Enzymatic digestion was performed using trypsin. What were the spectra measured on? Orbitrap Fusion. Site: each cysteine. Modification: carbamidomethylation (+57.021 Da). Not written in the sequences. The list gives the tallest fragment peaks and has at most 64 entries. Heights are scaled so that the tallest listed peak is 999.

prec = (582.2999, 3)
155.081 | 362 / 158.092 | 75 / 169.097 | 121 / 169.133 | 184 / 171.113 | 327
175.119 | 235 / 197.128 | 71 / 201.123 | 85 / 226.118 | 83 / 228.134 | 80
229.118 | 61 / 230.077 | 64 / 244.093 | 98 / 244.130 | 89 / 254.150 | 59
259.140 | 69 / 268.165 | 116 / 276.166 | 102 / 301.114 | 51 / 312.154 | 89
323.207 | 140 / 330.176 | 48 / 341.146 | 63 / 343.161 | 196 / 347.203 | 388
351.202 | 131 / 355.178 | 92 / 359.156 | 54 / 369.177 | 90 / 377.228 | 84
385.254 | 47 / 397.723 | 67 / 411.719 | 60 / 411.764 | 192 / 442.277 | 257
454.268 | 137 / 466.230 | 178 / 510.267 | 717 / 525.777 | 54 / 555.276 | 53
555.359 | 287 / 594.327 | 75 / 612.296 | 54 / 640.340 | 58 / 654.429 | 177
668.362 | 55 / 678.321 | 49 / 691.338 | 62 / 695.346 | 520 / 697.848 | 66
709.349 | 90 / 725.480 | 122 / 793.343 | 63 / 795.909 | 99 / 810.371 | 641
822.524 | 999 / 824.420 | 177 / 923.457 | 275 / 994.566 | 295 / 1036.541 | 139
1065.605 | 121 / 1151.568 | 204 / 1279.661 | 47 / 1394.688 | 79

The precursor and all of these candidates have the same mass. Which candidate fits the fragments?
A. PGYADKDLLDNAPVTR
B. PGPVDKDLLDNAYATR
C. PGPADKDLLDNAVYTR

PGPVDKDLLDNAYATR, candidate B.

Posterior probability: 0.99
Peak identities: 510.267 is y_4 | 810.371 is y_7 | 695.346 is y_6 | 347.203 is y_3 | 155.081 is b_2 | 923.457 is y_8 | 175.119 is y_1 | 1151.568 is y_10 | 169.133 is internal PV-CO | 466.230 is b_5 | 824.420 is y_15^2 | 323.207 is a_4 | 1036.541 is y_9 | 351.202 is b_4 | 276.166 is y_2 | 795.909 is y_14^2 | 355.178 is b_7^2 | 369.177 is internal GPVD | 709.349 is b_7 | 244.130 is internal DK | 312.154 is internal PVD | 201.123 is internal DL-CO | 1394.688 is y_12 | 158.092 is y_1-NH3 | 594.327 is b_6 | 197.128 is internal PV | 259.140 is y_2-NH3 | 697.848 is y_12^2 | 230.077 is internal DN | 793.343 is y_7-NH3 | 691.338 is b_7-H2O | 229.118 is internal DL | 411.719 is b_8^2 | 254.150 is internal GPV | 640.340 is y_11^2 | 668.362 is internal PVDKDL | 525.777 is b_10^2 | 359.156 is internal DKD | 555.276 is internal PVDKD | 301.114 is internal DNA | 678.321 is y_6-NH3 | 330.176 is y_3-NH3 | 1279.661 is y_11
Further peaks fit a co-eluting peptide: VAGDPAVLGPLR (2+), giving 171.113 is b_2 | 228.134 is b_3 | 343.161 is b_4 | 385.254 is y_3 | 442.277 is y_4 | 555.359 is y_5 | 654.429 is y_6 | 822.524 is y_8 | 994.566 is y_10 | 1065.605 is y_11